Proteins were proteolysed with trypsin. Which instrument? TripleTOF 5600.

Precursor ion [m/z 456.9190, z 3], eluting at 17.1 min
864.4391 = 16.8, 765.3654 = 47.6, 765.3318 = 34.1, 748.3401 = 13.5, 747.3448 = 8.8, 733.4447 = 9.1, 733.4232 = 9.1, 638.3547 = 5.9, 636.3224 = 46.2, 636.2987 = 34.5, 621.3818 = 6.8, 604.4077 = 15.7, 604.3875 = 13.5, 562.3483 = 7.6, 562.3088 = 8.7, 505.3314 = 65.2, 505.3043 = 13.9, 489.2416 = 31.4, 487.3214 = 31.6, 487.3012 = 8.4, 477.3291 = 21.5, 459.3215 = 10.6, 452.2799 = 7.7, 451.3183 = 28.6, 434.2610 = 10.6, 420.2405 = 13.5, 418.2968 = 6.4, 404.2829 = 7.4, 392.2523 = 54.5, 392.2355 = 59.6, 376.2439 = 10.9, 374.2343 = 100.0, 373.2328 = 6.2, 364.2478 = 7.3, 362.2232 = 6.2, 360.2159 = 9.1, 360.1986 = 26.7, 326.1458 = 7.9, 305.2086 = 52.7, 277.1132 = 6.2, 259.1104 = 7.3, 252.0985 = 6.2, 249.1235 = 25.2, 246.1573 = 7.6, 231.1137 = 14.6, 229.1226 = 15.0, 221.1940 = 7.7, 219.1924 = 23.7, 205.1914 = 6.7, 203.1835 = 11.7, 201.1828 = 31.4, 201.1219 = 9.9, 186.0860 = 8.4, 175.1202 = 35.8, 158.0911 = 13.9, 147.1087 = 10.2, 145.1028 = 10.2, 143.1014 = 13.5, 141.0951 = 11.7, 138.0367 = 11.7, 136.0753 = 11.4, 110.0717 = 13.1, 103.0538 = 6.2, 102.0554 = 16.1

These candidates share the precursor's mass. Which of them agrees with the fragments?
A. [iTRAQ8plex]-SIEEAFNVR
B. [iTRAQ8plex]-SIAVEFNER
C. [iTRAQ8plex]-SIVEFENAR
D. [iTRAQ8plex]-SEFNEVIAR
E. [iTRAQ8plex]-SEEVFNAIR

Candidate C, [iTRAQ8plex]-SIVEFENAR. The number of matched b and y ions is 3 for A, 3 for B, 10 for C, 3 for D and 3 for E.

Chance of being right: 0.99
Fragment annotation:
102.0554  E immonium
158.0911  y1-NH3
175.1202  y1
246.1573  y2
360.1986  y3
364.2478  a1
392.2523  b1
477.3291  a2
487.3214  b2-H2O
489.2416  y4
505.3314  b2
604.3875  b3
636.2987  y5
733.4447  b4
747.3448  y6-H2O
748.3401  y6-NH3
765.3654  y6
864.4391  y7